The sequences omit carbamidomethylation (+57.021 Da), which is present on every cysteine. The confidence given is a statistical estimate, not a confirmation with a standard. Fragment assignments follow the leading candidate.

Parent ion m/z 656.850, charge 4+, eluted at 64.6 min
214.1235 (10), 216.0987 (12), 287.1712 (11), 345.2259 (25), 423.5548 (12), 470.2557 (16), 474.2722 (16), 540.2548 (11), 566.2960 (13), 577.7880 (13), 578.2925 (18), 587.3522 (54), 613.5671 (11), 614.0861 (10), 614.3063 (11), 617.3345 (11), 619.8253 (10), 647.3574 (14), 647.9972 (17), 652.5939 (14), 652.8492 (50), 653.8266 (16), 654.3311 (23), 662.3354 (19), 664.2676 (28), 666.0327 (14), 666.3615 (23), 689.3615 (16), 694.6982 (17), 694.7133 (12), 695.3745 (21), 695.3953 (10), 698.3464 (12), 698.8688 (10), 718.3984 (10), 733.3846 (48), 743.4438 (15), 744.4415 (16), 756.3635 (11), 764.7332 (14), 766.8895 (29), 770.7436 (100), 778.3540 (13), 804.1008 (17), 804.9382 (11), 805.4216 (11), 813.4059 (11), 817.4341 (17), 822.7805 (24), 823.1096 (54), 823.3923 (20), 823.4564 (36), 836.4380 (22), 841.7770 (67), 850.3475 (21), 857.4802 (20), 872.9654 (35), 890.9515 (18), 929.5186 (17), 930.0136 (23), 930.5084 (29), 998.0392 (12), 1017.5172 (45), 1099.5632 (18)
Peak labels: 345.2259 = y3 +GIR, 474.2722 = y4 +E, 587.3522 = y5 +L, 743.4438 = y7 +GV, 857.4802 = y8 +N, 1017.5172 = y9 +C, 577.7880 = y10^2 +H, 766.8895 = y13^2 +HQL, 872.9654 = y15^2 +VL, 929.5186 = y16^2 +L, 998.0392 = y17^2 +H, 694.6982 = y18^3 +S, 770.7436 = y20^3 +LD, 822.7805 = y22^3 +GV, 617.3345 = y22^4, 841.7770 = y23^3 +G, 216.0987 = b3 +TGG, 817.4341 = b23^3, 689.3615 = y12-H2O^2, 652.5939 = precursor-NH3^4, 578.2925 = y10^2 M+1, 823.1096 = y22^3 M+1, 930.0136 = y16^2 M+1, 930.5084 = y16^2 M+2
Match: TGGVLDSHLVLHQLHCNGVLEGIR [0.99]
PTMs: only the fixed ones; Calculated mass: 2623.3653 Da; Intensity explained: 50%; Backbone bonds with an ion: 17 of 23; Observed mass: 2623.371 Da

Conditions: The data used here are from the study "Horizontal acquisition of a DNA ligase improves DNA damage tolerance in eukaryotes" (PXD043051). This one is from Adineta vaga. Experimental condition: material: whole animal soluble protein extract. The digest was prepared with trypsin. Data were collected on timsTOF Pro.